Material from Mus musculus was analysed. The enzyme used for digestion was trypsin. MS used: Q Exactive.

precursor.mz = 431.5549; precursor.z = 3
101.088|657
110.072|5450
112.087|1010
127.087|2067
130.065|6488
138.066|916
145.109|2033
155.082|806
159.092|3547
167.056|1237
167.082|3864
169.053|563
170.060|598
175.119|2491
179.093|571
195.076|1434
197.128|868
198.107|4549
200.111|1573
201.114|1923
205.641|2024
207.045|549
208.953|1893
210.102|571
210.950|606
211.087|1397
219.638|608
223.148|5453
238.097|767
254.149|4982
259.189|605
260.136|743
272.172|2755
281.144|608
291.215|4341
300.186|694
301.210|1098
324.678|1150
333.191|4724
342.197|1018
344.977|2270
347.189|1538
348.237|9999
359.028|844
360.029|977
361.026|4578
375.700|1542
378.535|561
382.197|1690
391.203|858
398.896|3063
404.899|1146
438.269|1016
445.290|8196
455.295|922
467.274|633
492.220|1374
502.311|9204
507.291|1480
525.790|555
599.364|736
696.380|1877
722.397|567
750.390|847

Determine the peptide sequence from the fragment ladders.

Precursor record: m/z 431.5549 | charge 3+ | neutral mass 1291.643 Da.

y series, C-terminal residue first, counted from water plus a proton (19.018):
y1 291.215: +272.197 = K(+144.10)
y2 348.237: +57.022 = G
y3 445.290: +97.053 = P
y4 502.311: +57.021 = G
Gap between the last y ion and the whole peptide (MH+): 790.34 = a stretch of undetermined residues

b ladder (N-terminus first), start = proton (1.007):
b1 301.210: +300.203 = R with the terminal +144.10
b2 438.269: +137.059 = H

Given the precursor mass, the b ion at 438.269 and the y ion at 502.311 break bonds that are 353.08 apart: a stretch of undetermined residues

Reading, N- to C-terminus: [+144.1021]-RH(353.08 Da)GPGK[+144.1021] (unresolved stretches are given as masses).

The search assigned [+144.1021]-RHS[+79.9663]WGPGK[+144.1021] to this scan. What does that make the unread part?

353.08 = S[+79.9663]W (calculated 353.078)
Total: 1291.643 Da calculated, 1291.643 Da from the precursor.

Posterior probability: 0.99
Identified fragments:
| m/z | ion |
|---|---|
| 110.07 | immonium H |
| 112.09 | immonium R-NH3 |
| 127.09 | internal GP-CO |
| 145.11 | intact tag |
| 155.08 | internal GP |
| 159.09 | immonium W |
| 219.64 | b2++ |
| 223.15 | y3++ |
| 254.15 | b3-H3PO4++ |
| 291.22 | y1+ |
| 301.21 | b1+ |
| 347.19 | b4-H3PO4++ |
| 348.24 | y2+ |
| 375.70 | b5-H3PO4++ |
| 398.90 | precursor-H3PO4+++ |
| 438.27 | b2+ |
| 445.29 | y3+ |
| 502.31 | y4+ |
| 507.29 | b3-H3PO4+ |
| 750.39 | b5-H3PO4+ |